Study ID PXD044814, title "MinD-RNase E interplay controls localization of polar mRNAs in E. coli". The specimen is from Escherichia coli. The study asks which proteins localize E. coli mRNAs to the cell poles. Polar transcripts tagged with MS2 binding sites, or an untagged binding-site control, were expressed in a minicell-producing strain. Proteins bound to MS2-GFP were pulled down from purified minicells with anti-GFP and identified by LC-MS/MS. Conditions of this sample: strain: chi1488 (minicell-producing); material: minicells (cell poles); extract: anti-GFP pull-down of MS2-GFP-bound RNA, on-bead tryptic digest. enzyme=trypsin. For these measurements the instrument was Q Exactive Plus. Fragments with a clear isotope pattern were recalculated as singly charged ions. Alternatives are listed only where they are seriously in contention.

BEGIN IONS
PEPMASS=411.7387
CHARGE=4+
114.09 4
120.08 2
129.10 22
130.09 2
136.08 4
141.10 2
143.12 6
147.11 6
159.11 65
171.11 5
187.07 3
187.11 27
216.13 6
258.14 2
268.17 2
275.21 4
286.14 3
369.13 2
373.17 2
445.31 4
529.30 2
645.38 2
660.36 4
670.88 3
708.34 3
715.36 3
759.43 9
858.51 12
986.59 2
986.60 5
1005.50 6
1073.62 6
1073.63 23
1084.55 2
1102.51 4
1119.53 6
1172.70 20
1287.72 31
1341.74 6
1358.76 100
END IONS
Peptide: VSVADVSKVDQAGLKK [0.99]
Molecular formula: C71H126N20O24 | Theoretical neutral mass: 1642.9254 Da | Cleavages seen: 11 of 15 | From protein: PTS system glucose-specific EIICB component (ptsG, P69788) | Residues: 427-442 | Residues whose order the peaks leave open: V1-S2, D10-A12, G13-L14
Fragment ions:
129.10	y1-H2O
130.09	y1-NH3
143.12	int VA-CO
147.11	y1
159.11	a2
171.11	int VA
187.07	int AD
187.11	b2
216.13	int SK
258.14	int SVA
268.17	b3-H2O
275.21	y2
286.14	int VAD
373.17	int SVAD
445.31	y4
670.88	y13-H2O^2
759.43	y7
858.51	y8
986.60	y9
1073.63	y10
1172.70	y11
1287.72	y12
1341.74	y13-NH3
1358.76	y13